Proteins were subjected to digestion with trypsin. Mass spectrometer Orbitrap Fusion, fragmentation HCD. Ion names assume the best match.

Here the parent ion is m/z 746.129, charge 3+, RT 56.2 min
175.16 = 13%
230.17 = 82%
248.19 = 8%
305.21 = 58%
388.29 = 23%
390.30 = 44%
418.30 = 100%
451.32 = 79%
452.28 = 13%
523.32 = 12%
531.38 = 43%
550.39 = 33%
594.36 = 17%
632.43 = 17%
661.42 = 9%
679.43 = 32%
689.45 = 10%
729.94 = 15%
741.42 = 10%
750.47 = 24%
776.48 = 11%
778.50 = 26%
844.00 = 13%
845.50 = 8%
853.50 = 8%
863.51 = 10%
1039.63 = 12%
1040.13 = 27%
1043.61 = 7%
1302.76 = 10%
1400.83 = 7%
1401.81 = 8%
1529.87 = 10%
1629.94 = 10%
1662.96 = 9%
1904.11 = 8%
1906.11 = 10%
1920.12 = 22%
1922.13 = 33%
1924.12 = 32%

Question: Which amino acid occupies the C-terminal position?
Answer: Lysine [K].

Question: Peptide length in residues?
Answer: Residues: 12.

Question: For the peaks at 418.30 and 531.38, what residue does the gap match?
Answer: It works out to 113.08, which fits leucine or isoleucine (L/I) (residue mass 113.08).

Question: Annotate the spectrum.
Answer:
* 305.21 = cleaved tag
* 390.30 = a1
* 418.30 = b1
* 451.32 = y1
* 531.38 = b2
* 550.39 = y2
* 632.43 = b3
* 661.42 = y3-H2O
* 679.43 = y3
* 689.45 = b4
* 729.94 = b8++
* 776.48 = b5
* 778.50 = y4
* 844.00 = b10++
* 845.50 = b6-H2O
* 853.50 = y10++
* 863.51 = b6

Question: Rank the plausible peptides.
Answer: (tmtpro)-LLTGSSYK(tmtpro)VEVK(tmtpro)
Assignment confidence: 99%

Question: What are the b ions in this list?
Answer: b1, b2, b3, b4, b5, b6, b8 and b10.